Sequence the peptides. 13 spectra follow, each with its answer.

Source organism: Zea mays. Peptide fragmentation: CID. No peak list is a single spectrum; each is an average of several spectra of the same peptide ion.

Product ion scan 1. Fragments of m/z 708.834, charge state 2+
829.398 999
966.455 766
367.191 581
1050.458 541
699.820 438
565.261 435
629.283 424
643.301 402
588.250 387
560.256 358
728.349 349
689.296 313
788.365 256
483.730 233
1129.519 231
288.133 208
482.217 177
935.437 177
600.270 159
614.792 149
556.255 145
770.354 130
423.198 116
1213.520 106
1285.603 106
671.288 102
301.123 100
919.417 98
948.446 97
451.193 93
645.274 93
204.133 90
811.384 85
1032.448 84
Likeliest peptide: MGVYHTVFDYGK - confident, 99%
Modified residues: none | Share of listed intensity explained: 96%
Ion assignments: {"y(7)": 829.40, "y(8)": 966.46, "y(3)": 367.19, "b(9)": 1050.46, "parent-18^2+": 699.82, "y(9)^2+": 565.26, "y(5)": 629.28, "y(11)^2+": 643.30, "b(5)": 588.25, "a(5)": 560.26, "y(6)": 728.35, "b(6)": 689.30, "b(7)": 788.37, "y(8)^2+": 483.73, "y(9)": 1129.52, "b(3)": 288.13, "y(4)": 482.22, "b(8)": 935.44, "y(10)^2+": 614.79, "y(9)-18^2+": 556.26, "b(7)-18": 770.35, "a(4)": 423.20, "b(10)": 1213.52, "y(11)": 1285.60, "b(6)-18": 671.29, "int. YH": 301.12, "y(8)-18": 948.45, "b(4)": 451.19, "y(2)": 204.13, "y(7)-18": 811.38, "b(9)-18": 1032.45}

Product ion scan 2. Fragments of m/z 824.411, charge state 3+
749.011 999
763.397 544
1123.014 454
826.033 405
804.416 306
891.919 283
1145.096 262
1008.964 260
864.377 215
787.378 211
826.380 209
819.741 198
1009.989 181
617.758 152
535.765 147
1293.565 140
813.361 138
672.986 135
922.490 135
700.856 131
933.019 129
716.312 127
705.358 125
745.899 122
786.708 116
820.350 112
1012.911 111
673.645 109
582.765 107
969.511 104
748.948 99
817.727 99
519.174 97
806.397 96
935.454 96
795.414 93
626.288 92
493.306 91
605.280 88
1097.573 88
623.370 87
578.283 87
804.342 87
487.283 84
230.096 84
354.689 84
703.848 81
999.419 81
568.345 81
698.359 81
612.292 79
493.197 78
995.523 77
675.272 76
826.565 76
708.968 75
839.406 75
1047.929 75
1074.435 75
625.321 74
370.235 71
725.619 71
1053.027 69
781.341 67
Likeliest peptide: LLPMPHPVVGHDGASVC(cam)VISDDR - probable, 90%
Modified residues: carbamidomethylation on C17 | Share of listed intensity explained: 31%
Ion assignments: {"y(21)^3+": 749.01, "y(21)^2+": 1123.01, "b(16)^2+": 804.42, "y(17)^2+": 891.92, "y(19)^2+": 1008.96, "y(7)": 864.38, "y(12)": 1293.57, "y(22)^3+": 786.71, "b(16)-18^2+": 795.41, "y(5)": 605.28}

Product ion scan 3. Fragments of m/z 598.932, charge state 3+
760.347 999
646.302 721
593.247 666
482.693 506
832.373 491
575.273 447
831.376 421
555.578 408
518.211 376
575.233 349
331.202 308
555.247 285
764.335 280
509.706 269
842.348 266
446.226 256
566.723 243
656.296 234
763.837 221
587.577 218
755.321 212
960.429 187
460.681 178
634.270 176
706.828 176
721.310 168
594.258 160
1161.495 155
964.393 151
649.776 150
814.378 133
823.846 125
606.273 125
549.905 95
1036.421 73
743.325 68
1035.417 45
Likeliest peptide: MHDLHSNEANAEDGVR - confident, 99%
Modified residues: none | Share of listed intensity explained: 86%
Ion assignments: {"y(7)": 760.35, "y(6)": 646.30, "parent-17^3+": 593.25, "b(8)^2+": 482.69, "y(15)^2+": 832.37, "y(5)": 575.27, "y(8)": 831.38, "y(15)^3+ 13C": 555.58, "b(9)^2+": 518.21, "b(10)^2+": 575.23, "y(3)": 331.20, "y(15)^3+": 555.25, "y(14)^2+ 13C": 764.34, "b(9)-17^2+": 509.71, "y(4)": 446.23, "b(10)-17^2+": 566.72, "y(14)^2+": 763.84, "y(14)-17^2+": 755.32, "y(9)": 960.43, "b(5)": 634.27, "b(6)": 721.31, "y(11)": 1161.50, "b(8)": 964.39, "y(12)^2+": 649.78, "y(8)-17": 814.38, "y(15)-17^2+": 823.85, "a(5)": 606.27, "y(7)-17": 743.33, "b(9)": 1035.42}

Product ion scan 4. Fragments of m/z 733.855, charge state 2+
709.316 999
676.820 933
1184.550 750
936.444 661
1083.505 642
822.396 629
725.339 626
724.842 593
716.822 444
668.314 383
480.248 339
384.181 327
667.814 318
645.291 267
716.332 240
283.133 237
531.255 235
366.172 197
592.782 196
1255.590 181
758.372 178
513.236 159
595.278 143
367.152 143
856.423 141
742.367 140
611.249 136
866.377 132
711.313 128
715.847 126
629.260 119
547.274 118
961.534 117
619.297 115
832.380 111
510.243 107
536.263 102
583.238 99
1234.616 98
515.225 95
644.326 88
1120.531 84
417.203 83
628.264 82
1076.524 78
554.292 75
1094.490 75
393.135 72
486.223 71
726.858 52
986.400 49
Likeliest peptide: NPATFNINDYAAR - confident, 99%
Modified residues: none | Share of listed intensity explained: 77%
Ion assignments: {"y(6)": 709.32, "y(12)^2+": 676.82, "y(10)": 1184.55, "y(8)": 936.44, "y(9)": 1083.51, "y(7)": 822.40, "parent-17^2+": 725.34, "parent-18^2+": 724.84, "y(12)-17^2+": 668.31, "y(4)": 480.25, "b(4)": 384.18, "y(12)-18^2+": 667.81, "b(6)": 645.29, "b(3)": 283.13, "b(5)": 531.26, "b(4)-18": 366.17, "y(10)^2+": 592.78, "y(11)": 1255.59, "b(7)": 758.37, "b(5)-18": 513.24, "y(5)": 595.28, "b(4)-17": 367.15, "y(11)-18^2+": 619.30, "int. PATFNI": 644.33, "int. PATF": 417.20, "b(6)-17": 628.26, "int. NDY": 393.14}

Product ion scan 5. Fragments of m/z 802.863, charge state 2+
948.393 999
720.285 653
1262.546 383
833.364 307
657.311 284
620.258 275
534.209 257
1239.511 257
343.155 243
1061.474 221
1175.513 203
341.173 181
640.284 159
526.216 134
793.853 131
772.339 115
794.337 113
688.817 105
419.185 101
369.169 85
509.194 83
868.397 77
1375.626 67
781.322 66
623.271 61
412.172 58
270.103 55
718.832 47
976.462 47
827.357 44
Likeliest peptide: NDLSNIDIWDEDR - confident, 99%
Modified residues: none | Share of listed intensity explained: 79%
Ion assignments: {"y(7)": 948.39, "y(5)": 720.29, "y(10)": 1262.55, "y(6)": 833.36, "b(6)": 657.31, "y(4)": 534.21, "b(3)": 343.16, "y(8)": 1061.47, "y(9)": 1175.51, "b(6)-17": 640.28, "b(5)-18": 526.22, "parent-18^2+": 793.85, "b(7)": 772.34, "parent-17^2+": 794.34, "y(3)": 419.19, "b(8)-17": 868.40, "y(11)": 1375.63, "y(10)-17^2+": 623.27, "b(4)-18": 412.17}

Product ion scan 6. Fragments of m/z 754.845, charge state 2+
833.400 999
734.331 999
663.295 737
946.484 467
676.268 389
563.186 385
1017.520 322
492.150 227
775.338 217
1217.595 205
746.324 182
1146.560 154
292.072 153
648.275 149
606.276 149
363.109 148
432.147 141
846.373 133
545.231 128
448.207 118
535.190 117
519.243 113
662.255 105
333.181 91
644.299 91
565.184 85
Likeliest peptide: MC(cam)AEAIVAGSAN(deam)GTR - confident, 99%
Modified residues: carbamidomethylation on C2 and deamidation on N12 | Share of listed intensity explained: 94%
Ion assignments: {"y(9)": 833.40, "y(8)": 734.33, "y(7)": 663.30, "y(10)": 946.48, "b(6)": 676.27, "b(5)": 563.19, "y(11)": 1017.52, "b(4)": 492.15, "b(7)": 775.34, "y(13)": 1217.60, "parent-17^2+": 746.32, "y(12)": 1146.56, "b(2)": 292.07, "a(6)": 648.28, "y(6)": 606.28, "b(3)": 363.11, "int. C(cam)AEA": 432.15, "b(8)": 846.37, "y(4)": 448.21, "a(5)": 535.19, "y(5)": 519.24, "y(3)": 333.18}

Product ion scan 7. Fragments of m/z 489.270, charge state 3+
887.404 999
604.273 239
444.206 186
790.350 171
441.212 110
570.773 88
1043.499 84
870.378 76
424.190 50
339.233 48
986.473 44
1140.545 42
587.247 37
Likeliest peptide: LVLPGVPWYHER - confident, 99%
Modified residues: none | Share of listed intensity explained: 98%
Ion assignments: {"y(6)": 887.40, "y(4)": 604.27, "y(6)^2+": 444.21, "y(5)": 790.35, "y(3)": 441.21, "y(9)^2+": 570.77, "y(8)": 1043.50, "y(6)-17": 870.38, "y(3)-17": 424.19, "y(7)": 986.47, "y(9)": 1140.55, "y(4)-17": 587.25}

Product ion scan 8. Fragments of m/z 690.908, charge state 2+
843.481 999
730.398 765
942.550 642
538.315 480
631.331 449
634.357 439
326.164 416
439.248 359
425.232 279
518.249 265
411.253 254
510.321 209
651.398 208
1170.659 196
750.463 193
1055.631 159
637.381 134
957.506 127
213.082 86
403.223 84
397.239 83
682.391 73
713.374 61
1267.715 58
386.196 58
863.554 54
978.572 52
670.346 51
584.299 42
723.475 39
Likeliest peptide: LPDIVIVLDQQK - confident, 99%
Modified residues: none | Share of listed intensity explained: 95% | Protein's organism: Zea mays
Ion assignments: {"y(7)": 843.48, "y(6)": 730.40, "y(8)": 942.55, "b(5)": 538.32, "y(5)": 631.33, "y(11)^2+": 634.36, "b(3)": 326.16, "b(4)": 439.25, "int. PDIV": 425.23, "y(4)": 518.25, "a(4)": 411.25, "a(5)": 510.32, "b(6)": 651.40, "y(10)": 1170.66, "b(7)": 750.46, "y(9)": 1055.63, "int. PDIVIV": 637.38, "int. PD": 213.08, "y(3)": 403.22, "parent-17^2+": 682.39, "y(6)-17": 713.37, "y(11)": 1267.72, "y(3)-17": 386.20, "b(8)": 863.55, "b(9)": 978.57}

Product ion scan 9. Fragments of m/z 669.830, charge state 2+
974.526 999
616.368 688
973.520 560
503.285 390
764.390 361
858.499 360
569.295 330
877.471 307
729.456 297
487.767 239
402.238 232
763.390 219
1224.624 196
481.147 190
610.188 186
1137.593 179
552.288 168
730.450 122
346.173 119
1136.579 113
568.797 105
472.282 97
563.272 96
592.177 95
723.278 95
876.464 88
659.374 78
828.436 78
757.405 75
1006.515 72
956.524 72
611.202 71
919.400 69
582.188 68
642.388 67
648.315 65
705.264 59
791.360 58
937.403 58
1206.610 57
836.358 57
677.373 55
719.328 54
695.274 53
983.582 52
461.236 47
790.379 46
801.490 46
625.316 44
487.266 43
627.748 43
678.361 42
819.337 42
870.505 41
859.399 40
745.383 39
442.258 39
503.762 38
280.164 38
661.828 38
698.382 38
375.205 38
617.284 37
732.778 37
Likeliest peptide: N(deam)SYDEILTGLGR - confident, 99%
Modified residues: deamidation on N1 | Share of listed intensity explained: 45%
Ion assignments: {"y(6)": 616.37, "y(9)": 973.52, "y(5)": 503.29, "y(8)": 858.50, "y(7)": 729.46, "y(4)": 402.24, "b(4)": 481.15, "b(5)": 610.19, "y(7) 13C": 730.45, "y(10)": 1136.58, "y(10)^2+": 568.80, "b(5)-18": 592.18, "b(6)": 723.28, "b(5) 13C": 611.20, "b(8)-18": 919.40, "b(6)-18": 705.26, "b(8)": 937.40, "y(11)-17": 1206.61, "b(7)": 836.36, "a(6)": 695.27, "y(9)^2+": 487.27, "b(7)-17": 819.34}

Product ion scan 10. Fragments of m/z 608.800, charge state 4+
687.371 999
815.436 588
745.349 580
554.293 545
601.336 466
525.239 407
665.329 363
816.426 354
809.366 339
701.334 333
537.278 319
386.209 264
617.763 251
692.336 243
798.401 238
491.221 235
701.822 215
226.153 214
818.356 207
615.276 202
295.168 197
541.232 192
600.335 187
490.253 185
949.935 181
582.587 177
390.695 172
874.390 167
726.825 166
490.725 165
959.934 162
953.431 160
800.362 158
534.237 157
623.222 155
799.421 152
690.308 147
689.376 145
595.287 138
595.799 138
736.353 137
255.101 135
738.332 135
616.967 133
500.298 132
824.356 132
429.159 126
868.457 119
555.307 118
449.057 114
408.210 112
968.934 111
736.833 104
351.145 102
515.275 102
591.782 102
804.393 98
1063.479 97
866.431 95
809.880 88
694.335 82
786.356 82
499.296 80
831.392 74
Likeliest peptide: PRPDAQPSKPDPDSEQSTINPR - probable, 90%
Modified residues: none | Share of listed intensity explained: 47%
Ion assignments: {"y(6)": 687.37, "y(7)": 815.44, "b(7)-17": 745.35, "b(6)": 665.33, "y(7) 13C": 816.43, "b(15)^2+": 809.37, "b(13)^2+": 701.33, "b(5)": 537.28, "y(3)": 386.21, "b(13)-18^2+": 692.34, "y(7)-17": 798.40, "int. KP": 226.15, "y(5)": 600.34, "b(16)^3+": 582.59, "b(15)-18^2+": 800.36, "b(11)^2+": 595.29, "b(11)^2+ 13C": 595.80, "b(14)-17^2+": 736.35, "int. PDSE": 429.16, "y(7)^2+": 408.21, "b(15)^2+ 13C": 809.88, "y(4)": 499.30, "b(8)-18": 831.39}

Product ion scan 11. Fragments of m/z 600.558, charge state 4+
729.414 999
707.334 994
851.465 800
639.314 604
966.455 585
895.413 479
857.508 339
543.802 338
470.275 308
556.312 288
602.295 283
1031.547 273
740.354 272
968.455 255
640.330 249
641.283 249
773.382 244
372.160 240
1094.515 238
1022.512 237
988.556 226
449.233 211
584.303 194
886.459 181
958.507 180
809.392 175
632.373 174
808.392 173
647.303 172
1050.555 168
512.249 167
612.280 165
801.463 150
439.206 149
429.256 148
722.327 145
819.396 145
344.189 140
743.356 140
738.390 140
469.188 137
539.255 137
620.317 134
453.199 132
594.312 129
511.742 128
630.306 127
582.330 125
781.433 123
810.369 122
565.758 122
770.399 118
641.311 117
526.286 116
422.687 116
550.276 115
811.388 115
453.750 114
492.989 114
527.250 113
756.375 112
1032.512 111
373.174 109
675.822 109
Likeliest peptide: LVSFHPVAPTQGAQASTSEVHVH - confident, 99%
Modified residues: none | Share of listed intensity explained: 42%
Ion assignments: {"y(6)": 707.33, "b(8)": 851.47, "y(9)": 966.46, "y(8)": 895.41, "a(5)": 556.31, "y(5)-18": 602.30, "b(10)-18": 1031.55, "y(19)-17^2+": 968.46, "int. SFH": 372.16, "y(10)": 1094.52, "b(5)": 584.30, "y(7) 13C": 809.39, "y(7)": 808.39, "y(8)-18^2+": 439.21, "b(4)-18": 429.26, "y(10)-17^2+": 539.26, "y(5)": 620.32, "int. SEVH": 453.20, "int. PVAPTQ": 594.31, "y(16)^2+": 810.37, "y(13)^2+": 675.82}

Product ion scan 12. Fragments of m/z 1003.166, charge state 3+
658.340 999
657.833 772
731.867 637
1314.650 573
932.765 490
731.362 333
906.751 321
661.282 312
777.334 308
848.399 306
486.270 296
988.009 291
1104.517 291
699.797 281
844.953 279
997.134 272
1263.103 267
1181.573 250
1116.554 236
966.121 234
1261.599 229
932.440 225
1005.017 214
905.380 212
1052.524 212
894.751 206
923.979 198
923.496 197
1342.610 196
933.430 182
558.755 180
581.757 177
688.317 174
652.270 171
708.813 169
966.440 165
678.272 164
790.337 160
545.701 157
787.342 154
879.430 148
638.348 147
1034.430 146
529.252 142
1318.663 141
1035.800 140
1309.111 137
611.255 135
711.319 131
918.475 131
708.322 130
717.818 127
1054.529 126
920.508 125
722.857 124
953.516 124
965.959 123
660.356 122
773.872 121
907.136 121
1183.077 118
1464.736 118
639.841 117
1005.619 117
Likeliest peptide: LVLC(cam)C(cam)MQEQGTLLFPLGTNGHYVSAAK - probable, 90%
Modified residues: carbamidomethylation on C4 and carbamidomethylation on C5 | Share of listed intensity explained: 42% | Protein's organism: Zea mays
Ion assignments: {"y(13)^2+ 13C": 658.34, "y(13)^2+": 657.83, "y(13)": 1314.65, "y(25)^3+ 13C": 932.77, "y(14)^2+": 731.36, "b(6)": 777.33, "b(4)": 486.27, "y(11)": 1104.52, "parent-18^3+": 997.13, "y(22)^2+": 1181.57, "y(23)^2+": 1261.60, "y(25)^3+": 932.44, "b(7)": 905.38, "y(24)^3+": 894.75, "y(18)^2+": 923.50, "y(6)": 638.35, "b(8)": 1034.43, "y(14)-17^2+": 722.86}

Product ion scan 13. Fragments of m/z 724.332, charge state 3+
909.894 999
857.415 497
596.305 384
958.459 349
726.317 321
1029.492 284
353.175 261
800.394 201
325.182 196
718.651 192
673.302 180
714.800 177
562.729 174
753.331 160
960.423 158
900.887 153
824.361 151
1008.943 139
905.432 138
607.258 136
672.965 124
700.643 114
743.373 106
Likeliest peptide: PGPTPSSEAC(cam)SAATGGFPNHTK - confident, 99%
Modified residues: carbamidomethylation on C10 | Share of listed intensity explained: 81%
Ion assignments: {"y(18)^2+": 909.89, "y(8)": 857.42, "y(5)": 596.31, "y(9)": 958.46, "y(10)": 1029.49, "b(4)": 353.18, "y(7)": 800.39, "a(4)": 325.18, "parent-17^3+": 718.65, "y(20)^3+ 13C": 673.30, "b(8)": 753.33, "y(19)^2+": 960.42, "y(18)-18^2+": 900.89, "b(9)": 824.36, "y(20)^2+": 1008.94, "y(20)^3+": 672.97, "y(6)": 743.37}